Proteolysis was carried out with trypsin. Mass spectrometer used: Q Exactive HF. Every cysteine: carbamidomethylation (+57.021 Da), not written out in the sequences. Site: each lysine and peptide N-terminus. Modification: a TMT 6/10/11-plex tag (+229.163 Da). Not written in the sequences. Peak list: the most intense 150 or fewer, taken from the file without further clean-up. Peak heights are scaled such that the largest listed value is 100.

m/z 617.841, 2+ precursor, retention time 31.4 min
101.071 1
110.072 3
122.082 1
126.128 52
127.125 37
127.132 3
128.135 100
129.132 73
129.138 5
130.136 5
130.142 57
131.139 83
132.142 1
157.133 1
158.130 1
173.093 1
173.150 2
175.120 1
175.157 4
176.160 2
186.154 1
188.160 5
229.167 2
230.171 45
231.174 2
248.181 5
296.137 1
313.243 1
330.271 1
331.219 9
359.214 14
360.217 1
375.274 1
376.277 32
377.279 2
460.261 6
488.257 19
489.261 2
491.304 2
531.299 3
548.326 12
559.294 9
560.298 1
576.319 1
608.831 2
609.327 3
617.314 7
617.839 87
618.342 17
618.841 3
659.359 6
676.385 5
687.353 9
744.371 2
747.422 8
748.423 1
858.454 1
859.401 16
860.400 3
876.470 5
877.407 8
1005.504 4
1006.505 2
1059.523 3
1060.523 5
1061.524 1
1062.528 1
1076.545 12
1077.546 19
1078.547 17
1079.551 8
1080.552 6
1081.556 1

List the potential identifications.
#1 EEAQGDK (prob. 99%)

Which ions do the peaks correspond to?
ion	m/z
imm Q	101.071
tag reporter	126.128
tag reporter	127.125
tag reporter	127.132
tag reporter	128.135
tag reporter	129.132
tag reporter	129.138
tag reporter	130.136
tag reporter	130.142
tag reporter	131.139
tag reporter 13C	132.142
tag ion	230.171
tag ion 13C	231.174
a1	331.219
b1	359.214
b1 13C	360.217
y1	376.277
y1 13C	377.279
a2	460.261
b2	488.257
b2 13C	489.261
y2	491.304
a3	531.299
y3	548.326
b3	559.294
b3 13C	560.298
precursor-H2O++	608.831
precursor-NH3++	609.327
precursor++	617.839
precursor++ 13C	618.342
precursor++ 13C2	618.841
y4-NH3	659.359
y4	676.385
b4	687.353
b5	744.371
y5	747.422
y5 13C	748.423
y6-H2O	858.454
b6	859.401
b6 13C	860.400
y6	876.470

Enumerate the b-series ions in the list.
b1, b2, b3, b4, b5 and b6.

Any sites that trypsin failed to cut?
Missed cleavages: none.

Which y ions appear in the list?
y1, y2, y3, y4, y5 and y6.